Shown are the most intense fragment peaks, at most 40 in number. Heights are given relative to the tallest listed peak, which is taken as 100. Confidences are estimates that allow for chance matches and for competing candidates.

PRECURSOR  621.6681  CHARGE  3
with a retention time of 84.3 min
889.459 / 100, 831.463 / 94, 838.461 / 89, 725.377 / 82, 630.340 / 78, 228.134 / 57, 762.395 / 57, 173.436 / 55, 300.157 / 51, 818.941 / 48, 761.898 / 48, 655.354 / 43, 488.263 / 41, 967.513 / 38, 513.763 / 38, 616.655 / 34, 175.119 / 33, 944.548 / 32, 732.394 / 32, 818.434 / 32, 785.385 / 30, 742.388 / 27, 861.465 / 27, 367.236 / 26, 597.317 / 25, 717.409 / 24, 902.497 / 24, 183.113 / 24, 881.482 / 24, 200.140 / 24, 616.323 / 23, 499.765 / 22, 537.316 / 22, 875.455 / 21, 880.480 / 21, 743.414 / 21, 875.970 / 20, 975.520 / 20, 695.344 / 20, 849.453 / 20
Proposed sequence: LNLAENQLSHLPAWTR
Certainty: 0.99
Next best: none found
Modified residues: none | Calculated monoisotopic mass: 1861.9799 Da | Error: +1.4 ppm | Organism: Mus musculus | Precursor neutral mass: 1861.982 Da | Order not shown by the fragments: A4-L8, P12-T15
Interpreted peaks:
889.459 / 100 (none), 831.463 / 94 (none), 838.461 / 89 (none), 725.377 / 82 (none), 630.340 / 78 (y5), 228.134 / 57 (b2), 762.395 / 57 (y13(2+) iso1), 173.436 / 55 (none), 300.157 / 51 (none), 818.941 / 48 (y14(2+) iso1), 761.898 / 48 (y13(2+)), 655.354 / 43 (none), 488.263 / 41 (none), 967.513 / 38 (y8), 513.763 / 38 (none), 616.655 / 34 (none), 175.119 / 33 (y1), 944.548 / 32 (none), 732.394 / 32 (none), 818.434 / 32 (y14(2+)), 785.385 / 30 (none), 742.388 / 27 (none), 861.465 / 27 (none), 367.236 / 26 (none), 597.317 / 25 (none), 717.409 / 24 (none), 902.497 / 24 (none), 183.113 / 24 (none), 881.482 / 24 (y7 iso1), 200.140 / 24 (a2), 616.323 / 23 (none), 499.765 / 22 (none), 537.316 / 22 (none), 875.455 / 21 (y15(2+)), 880.480 / 21 (y7), 743.414 / 21 (y6), 875.970 / 20 (y15(2+) iso1), 975.520 / 20 (none), 695.344 / 20 (none), 849.453 / 20 (none)
Apparently also in the isolation window: RAQLADSFHLQQFFR, 3+, precursor 621.99. Ions: y4 597.317, b6 655.354, y5 725.377, b7 742.388, y6 838.461, b8 889.459, y7 975.520

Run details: Taxonomy: Mus musculus. Extracellular vesicles were isolated from embryonic day 10.5 placentas of control mice and mice with a uterine-specific Nodal knockout. Proteomes of the vesicles were compared to see whether they reflect impaired placentation and midgestational pregnancy complications. The sample: material: placental extracellular vesicles; time: embryonic day 10.5; extract: size exclusion chromatography EVs, gel band. The digest was prepared with trypsin. Measurements were performed with Orbitrap Fusion as the instrument.